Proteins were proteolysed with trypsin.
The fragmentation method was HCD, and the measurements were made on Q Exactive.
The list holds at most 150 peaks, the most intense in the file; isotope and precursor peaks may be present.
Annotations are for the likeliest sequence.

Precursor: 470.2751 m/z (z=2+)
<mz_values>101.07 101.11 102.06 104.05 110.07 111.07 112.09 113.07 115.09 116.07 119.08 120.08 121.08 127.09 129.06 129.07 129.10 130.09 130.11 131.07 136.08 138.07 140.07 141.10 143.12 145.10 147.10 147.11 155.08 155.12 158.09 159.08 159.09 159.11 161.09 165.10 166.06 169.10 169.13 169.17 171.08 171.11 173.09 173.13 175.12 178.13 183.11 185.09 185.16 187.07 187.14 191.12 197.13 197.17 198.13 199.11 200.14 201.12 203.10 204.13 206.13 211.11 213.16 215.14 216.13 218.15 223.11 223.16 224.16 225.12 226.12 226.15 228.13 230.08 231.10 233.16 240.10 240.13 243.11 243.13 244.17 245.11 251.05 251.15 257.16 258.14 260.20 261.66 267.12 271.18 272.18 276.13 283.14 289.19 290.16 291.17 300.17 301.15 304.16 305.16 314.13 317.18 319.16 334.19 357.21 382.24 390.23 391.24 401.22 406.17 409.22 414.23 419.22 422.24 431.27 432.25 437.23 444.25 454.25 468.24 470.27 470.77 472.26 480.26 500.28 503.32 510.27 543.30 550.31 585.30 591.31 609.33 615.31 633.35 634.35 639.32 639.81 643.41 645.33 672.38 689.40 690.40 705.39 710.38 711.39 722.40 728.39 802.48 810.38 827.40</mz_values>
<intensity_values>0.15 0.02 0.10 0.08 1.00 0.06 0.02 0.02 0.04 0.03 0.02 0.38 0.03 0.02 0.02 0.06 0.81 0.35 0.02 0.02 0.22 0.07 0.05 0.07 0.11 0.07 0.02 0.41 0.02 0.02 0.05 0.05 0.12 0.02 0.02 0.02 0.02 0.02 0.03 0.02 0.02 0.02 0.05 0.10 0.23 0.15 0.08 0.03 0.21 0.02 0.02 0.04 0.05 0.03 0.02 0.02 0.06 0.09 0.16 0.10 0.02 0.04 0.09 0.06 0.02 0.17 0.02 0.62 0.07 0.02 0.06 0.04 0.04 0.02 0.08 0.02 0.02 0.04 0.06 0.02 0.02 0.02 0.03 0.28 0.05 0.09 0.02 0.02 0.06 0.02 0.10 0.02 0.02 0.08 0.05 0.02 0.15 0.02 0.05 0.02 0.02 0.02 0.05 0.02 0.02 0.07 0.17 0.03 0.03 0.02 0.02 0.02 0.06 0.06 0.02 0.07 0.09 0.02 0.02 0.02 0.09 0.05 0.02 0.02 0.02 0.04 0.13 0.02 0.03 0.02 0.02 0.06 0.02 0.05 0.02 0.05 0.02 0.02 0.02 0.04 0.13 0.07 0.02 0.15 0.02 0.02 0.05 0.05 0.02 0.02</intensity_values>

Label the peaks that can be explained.
imm H (110.07); y1-H2O (129.10); a2 (223.16); y1 (147.11); y1-NH3 (130.09); b2 (251.15); y4 (390.23); y2 (218.15); y6 (689.40); imm W (159.09); y2-NH3 (201.12); b3 (437.23); y3 (289.19); y6 isotope (690.40); a2 isotope (224.16); y2-H2O (200.14); imm H isotope (111.07); b3-H2O (419.22); b5-H2O (633.35); y7 (802.48); y6-NH3 (672.38); y5 (503.32); b4 (550.31); int. WIT (401.22); y4 isotope (391.24); b5-H2O++ (317.18); int. ITAA (357.21); b5-H2O isotope (634.35); b6 (722.40); imm K (101.11); y1-H2O isotope (130.11); y3-H2O (271.18); int. WITA (472.26)

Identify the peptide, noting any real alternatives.
HIWITAAK 99%

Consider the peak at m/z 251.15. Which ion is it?
Assignment for m/z 251.15: b2, i.e. the first 2 residues (HI), charge 1+.

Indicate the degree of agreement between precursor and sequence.
The calculated m/z equals 470.2742; accordingly, the error equals +2.0 ppm.

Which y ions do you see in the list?
y1, y2, y3, y4, y5, y6 and y7.